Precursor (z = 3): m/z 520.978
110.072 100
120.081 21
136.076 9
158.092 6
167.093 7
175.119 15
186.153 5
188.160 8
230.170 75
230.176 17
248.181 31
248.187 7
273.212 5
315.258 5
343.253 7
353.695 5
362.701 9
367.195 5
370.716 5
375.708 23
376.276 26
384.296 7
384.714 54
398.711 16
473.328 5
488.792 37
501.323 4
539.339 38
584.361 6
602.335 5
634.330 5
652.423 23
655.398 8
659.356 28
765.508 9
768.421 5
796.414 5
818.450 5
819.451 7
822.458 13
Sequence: [TMT6plex]-S[Dehydrated]TTTGHLIYK[TMT6plex] (uncertain, 50%) / [TMT6plex]-ST[Dehydrated]TTGHLIYK[TMT6plex] (outside chance, 15%) / [TMT6plex]-STT[Dehydrated]TGHLIYK[TMT6plex] (outside chance, 15%) / [TMT6plex]-STTT[Dehydrated]GHLIYK[TMT6plex] (outside chance, 15%)
Positional isomers that this scan does not fully resolve.
Neutral mass: 1559.912 Da
Assignments (top candidate):
  110.072 imm H
  136.076 imm Y
  230.170 cleaved tag
  376.276 y1+
  398.711 b6++
  539.339 y2+
  602.335 b4+
  652.423 y3+
  659.356 b5+
  765.508 y4+
  768.421 a6+
  796.414 b6+

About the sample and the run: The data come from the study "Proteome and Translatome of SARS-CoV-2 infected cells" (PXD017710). In terms of species, the sample is from Homo sapiens. Sample conditions: run type: fraction series; material: cells; fraction: 8. Enzyme: trypsin. MS instrument: Q Exactive HF | fragmentation: HCD.